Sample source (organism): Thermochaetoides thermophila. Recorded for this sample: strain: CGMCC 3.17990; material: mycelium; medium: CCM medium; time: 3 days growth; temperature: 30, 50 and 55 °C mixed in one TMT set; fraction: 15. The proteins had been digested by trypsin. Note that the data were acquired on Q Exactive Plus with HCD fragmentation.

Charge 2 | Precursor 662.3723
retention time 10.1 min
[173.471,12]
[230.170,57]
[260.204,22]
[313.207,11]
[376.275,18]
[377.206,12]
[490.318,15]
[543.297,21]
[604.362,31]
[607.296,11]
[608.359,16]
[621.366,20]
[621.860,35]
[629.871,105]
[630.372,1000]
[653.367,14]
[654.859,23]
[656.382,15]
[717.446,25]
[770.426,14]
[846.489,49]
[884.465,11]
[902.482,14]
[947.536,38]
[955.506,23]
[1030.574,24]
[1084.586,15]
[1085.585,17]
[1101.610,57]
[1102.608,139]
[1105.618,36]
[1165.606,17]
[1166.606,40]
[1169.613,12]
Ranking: {"(tmt)-M(ox)TEINNK(tmt)": 0.90}
PTMs: a TMT 6/10/11-plex tag on the N-terminus, oxidation on M1 and a TMT 6/10/11-plex tag on K7
Calculated monoisotopic mass: 1322.7270 Da
Error: +2.3 ppm
Share of listed intensity explained: 68%
Observed mass: 1322.730 Da
Order taken from the database: none
Fragment annotation: whole tag = 230.170, y1 = 376.275, b1 = 377.206, y2 = 490.318, b3-CH4SO = 543.297, y3 = 604.362, b3 = 607.296, prec-CH4SO^2 = 630.372, prec-H2O^2 = 653.367, b4-CH4SO = 656.382, y4 = 717.446, b5-CH4SO = 770.426, y5 = 846.489, b6-CH4SO = 884.465, y6 = 947.536